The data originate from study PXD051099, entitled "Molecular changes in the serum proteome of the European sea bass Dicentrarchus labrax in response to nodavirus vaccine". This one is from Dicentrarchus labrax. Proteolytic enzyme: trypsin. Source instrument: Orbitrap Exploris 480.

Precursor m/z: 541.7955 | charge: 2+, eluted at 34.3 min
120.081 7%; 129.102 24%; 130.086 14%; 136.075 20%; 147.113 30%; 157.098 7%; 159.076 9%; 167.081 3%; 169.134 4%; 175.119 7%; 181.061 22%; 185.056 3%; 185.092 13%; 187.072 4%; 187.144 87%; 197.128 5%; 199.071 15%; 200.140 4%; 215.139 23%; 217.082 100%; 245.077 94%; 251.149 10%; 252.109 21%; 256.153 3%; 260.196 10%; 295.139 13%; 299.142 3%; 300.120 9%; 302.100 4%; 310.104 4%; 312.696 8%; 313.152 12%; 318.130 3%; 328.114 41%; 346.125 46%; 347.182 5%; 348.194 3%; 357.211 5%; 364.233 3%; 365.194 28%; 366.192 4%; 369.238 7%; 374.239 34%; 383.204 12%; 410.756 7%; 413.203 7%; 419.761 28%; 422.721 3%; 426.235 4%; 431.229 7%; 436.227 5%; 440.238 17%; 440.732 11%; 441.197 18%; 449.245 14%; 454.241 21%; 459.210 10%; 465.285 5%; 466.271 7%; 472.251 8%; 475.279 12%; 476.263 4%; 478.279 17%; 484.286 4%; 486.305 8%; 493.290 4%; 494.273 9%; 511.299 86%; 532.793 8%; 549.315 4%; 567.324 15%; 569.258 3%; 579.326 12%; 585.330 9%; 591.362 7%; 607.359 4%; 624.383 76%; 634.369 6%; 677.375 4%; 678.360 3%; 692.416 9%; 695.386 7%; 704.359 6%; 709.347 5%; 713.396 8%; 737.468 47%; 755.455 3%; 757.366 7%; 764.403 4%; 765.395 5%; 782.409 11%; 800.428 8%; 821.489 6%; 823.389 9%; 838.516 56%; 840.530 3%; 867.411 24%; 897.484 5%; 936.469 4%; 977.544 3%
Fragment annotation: y(1)-H2O at 129.10 | y(1)-NH3 at 130.09 | y(1) at 147.11 | int. TL-CO at 187.14 | int. TL-H2O at 197.13 | int. TL at 215.14 | a(2) at 217.08 | b(2) at 245.08 | int. IH at 251.15 | int. HN at 252.11 | y(4)++ at 256.15 | y(2) at 260.20 | y(5)++ at 312.70 | a(3) at 318.13 | b(3)-H2O at 328.11 | b(3) at 346.13 | y(3)-NH3 at 357.21 | int. LIH at 364.23 | int. IHN at 365.19 | y(6)++ at 369.24 | y(3) at 374.24 | y(7)-H2O++ at 410.76 | y(7)++ at 419.76 | b(4)-H2O at 441.20 | b(4) at 459.21 | int. TLIH at 465.29 | y(8)-H2O++ at 475.28 | int. LIHN at 478.28 | y(8)++ at 484.29 | y(4)-H2O at 493.29 | y(4)-NH3 at 494.27 | y(4) at 511.30 | precursor-H2O++ at 532.79 | y(5)-NH3 at 607.36 | y(5) at 624.38 | b(6) at 709.35 | y(6) at 737.47 | y(7)-NH3 at 821.49 | b(7) at 823.39 | y(7) at 838.52
Candidates, best first:
  DETLIHNLK	almost certain, 99%
Molecular formula: C47H79N13O16
Monoisotopic mass: 1081.5768 Da
Precursor error: -0.3 ppm
Share of listed intensity explained: 68%
Protein's organism: Dicentrarchus labrax
Order not shown by the fragments: none